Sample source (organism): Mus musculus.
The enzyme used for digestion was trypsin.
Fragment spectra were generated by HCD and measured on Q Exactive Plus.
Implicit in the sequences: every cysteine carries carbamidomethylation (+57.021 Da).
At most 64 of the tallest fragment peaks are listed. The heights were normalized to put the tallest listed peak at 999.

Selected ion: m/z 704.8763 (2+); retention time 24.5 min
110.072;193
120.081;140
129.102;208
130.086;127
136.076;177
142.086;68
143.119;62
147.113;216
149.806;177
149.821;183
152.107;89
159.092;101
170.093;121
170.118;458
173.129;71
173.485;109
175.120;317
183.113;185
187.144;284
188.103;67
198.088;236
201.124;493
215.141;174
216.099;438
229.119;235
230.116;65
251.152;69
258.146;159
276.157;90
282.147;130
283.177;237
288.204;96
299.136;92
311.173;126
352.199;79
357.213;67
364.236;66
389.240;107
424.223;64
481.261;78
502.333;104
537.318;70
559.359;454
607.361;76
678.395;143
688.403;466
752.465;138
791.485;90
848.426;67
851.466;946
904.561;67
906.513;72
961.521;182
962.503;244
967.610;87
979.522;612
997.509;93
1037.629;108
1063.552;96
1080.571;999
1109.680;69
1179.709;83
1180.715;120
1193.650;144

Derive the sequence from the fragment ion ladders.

From precursor m/z 704.8763 and charge 2+, the neutral mass comes to 1407.738 Da.

y-ion ladder, read starting at the C-terminus, from H2O plus a proton (19.018):
y1 175.120: +156.102 = R
y2 288.204: +113.084 = L/I
y? 502.333: +214.129 = tentatively L/I + T, order unknown
y? 559.359: +57.026 = G
y? 688.403: +129.044 = E
y? 851.466: +163.063 = Y
y? 979.522: +128.056 = Q
y? 1080.571: +101.049 = T
y? 1193.650: +113.079 = L/I
Delta mass, final y ion to intact peptide (MH+): 215.10 = tentatively N + T, or Q + S, order unknown

Reading, N- to C-terminus: [215.10]LTQYEG[214.129]LR (unresolved stretches are given as masses). Read L as L or I.

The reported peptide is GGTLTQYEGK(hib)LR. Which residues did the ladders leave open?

215.10 = GGT (calculated 215.091)
214.129 = K(hib) (calculated 214.132)
The whole peptide comes to 1407.736 Da, against 1407.738 measured.

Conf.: probable, 90%
Fragment assignments:
m/z 175.120: y1
m/z 288.204: y2
m/z 502.333: y3
m/z 559.359: y4
m/z 688.403: y5
m/z 851.466: y6
m/z 979.522: y7
m/z 1080.571: y8
m/z 1193.650: y9
m/z 216.099: b3
m/z 961.521: y7-H2O
m/z 962.503: y7-NH3
m/z 481.261: y7-H2O++
m/z 1063.552: y8-NH3
m/z 198.088: b3-H2O
m/z 311.173: b4-H2O
m/z 188.103: a3
m/z 187.144: internal-TL-CO
m/z 215.141: internal-TL
m/z 230.116: internal-TQ
m/z 136.076: imm(Y)